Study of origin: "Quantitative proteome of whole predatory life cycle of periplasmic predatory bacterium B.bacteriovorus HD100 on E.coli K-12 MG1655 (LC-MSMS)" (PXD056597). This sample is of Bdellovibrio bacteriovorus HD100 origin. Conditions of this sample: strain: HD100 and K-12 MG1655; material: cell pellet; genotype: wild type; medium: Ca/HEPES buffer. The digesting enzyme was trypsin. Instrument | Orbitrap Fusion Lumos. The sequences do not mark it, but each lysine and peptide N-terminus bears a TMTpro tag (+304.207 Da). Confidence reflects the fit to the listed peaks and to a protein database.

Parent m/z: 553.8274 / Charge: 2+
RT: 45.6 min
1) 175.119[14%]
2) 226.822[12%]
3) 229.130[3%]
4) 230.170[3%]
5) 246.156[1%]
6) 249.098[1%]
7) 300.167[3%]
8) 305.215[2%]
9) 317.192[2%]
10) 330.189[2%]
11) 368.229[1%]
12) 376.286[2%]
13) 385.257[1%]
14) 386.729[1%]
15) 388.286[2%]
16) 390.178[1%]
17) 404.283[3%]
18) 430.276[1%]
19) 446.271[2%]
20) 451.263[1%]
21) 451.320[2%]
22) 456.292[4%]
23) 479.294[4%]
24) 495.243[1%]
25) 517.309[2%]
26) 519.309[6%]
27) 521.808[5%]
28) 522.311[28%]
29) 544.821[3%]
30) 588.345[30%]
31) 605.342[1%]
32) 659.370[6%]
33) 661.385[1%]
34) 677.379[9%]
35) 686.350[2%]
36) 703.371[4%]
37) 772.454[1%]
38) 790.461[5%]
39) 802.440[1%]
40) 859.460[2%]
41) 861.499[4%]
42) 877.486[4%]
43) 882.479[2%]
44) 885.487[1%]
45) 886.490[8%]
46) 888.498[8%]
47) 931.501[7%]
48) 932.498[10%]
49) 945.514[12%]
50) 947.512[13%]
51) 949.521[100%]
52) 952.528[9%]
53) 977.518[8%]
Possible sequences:
  VDASLAAR [near certain]
Mods: only the fixed ones
Chemical formula: C41[13C]7H84N12[15N]2O15
Calculated mass: 1105.6416 Da
Mass error: -1.2 ppm
Explained intensity: 28%
Protein match: Iron-regulated protein A (Bd0575, Q6MQA3)
Neutral mass: 1105.640 Da
Fragment matches: 175.119 [y1]; 246.156 [y2]; 317.192 [y3]; 430.276 [y4]; 517.309 [y5]; 588.345 [y6]; 703.371 [y7]; 404.283 [b1]; 519.309 [b2]; 677.379 [b4]; 790.461 [b5]; 861.499 [b6]; 229.130 [y2-17]; 300.167 [y3-17]; 686.350 [y7-17]; 659.370 [b4-18]; 772.454 [b5-18]; 376.286 [a1]; 544.821 [p-18^2]; 305.215 [tag ion]